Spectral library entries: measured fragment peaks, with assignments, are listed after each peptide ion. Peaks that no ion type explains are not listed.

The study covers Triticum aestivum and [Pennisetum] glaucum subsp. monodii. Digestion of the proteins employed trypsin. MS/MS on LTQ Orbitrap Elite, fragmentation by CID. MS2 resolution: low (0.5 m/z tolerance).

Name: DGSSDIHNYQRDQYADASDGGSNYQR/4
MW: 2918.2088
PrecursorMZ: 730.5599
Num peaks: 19
303.20 8 y2
466.20 19 y3
580.27 22 y4
581.30 9 y4 M+1
622.85 16 b16(3+)
667.34 16 y5
675.48 12 b18(3+)
702.18 16 y13(2+)
763.37 14 y7-H2O
781.28 40 y7
840.54 30 b14(2+)
873.15 9 b24(3+)
876.12 44 b15(2+)
878.40 11 y8-H2O
933.42 43 b16(2+)
965.38 9 y9-H2O
969.31 100 b17(2+)
1012.52 24 b18(2+)
1098.64 13 b20(2+)
ID confidence: 99%